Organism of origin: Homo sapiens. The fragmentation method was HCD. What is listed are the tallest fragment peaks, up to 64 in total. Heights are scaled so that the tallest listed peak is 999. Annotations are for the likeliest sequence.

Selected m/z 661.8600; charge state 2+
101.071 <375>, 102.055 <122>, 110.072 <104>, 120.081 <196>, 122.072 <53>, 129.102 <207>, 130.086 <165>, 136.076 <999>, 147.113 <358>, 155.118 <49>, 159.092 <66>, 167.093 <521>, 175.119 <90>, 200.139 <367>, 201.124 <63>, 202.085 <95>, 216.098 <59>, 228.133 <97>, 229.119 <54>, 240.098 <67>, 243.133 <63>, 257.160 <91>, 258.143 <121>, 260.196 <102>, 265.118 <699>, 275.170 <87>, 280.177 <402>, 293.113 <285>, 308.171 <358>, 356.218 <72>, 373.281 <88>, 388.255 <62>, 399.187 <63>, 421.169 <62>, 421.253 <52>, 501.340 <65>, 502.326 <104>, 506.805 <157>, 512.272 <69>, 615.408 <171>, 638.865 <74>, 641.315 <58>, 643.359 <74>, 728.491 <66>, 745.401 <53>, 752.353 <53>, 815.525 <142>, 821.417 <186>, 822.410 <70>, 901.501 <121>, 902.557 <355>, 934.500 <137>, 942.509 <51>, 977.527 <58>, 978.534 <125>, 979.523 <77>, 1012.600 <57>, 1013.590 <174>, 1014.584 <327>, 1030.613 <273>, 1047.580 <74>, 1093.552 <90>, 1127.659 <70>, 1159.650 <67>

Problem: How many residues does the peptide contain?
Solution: Its length is 11 residues.

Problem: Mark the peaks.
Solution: y1 +K 147.113, y2 +I 260.196, y3 +L 373.281, y4 +E 502.326, y5 +L 615.408, y6 +L 728.491, y7 +S 815.525, y8 +S 902.557, y9 +Q 1030.613, y10 +E 1159.650, b2 +YE 293.113, b3 +Q 421.169, y1-18 129.102, y1-17 130.086, y9-18 1012.600, y9-17 1013.590, y9-18(2+) 506.805, a2 265.118, internal SL 201.124, internal QS 216.098, internal LE 243.133, internal LLE 356.218, immonium Q 101.071, immonium E 102.055, immonium Y 136.076

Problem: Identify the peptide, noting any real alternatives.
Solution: {"YEQSSLLELIK": "fairly confident"}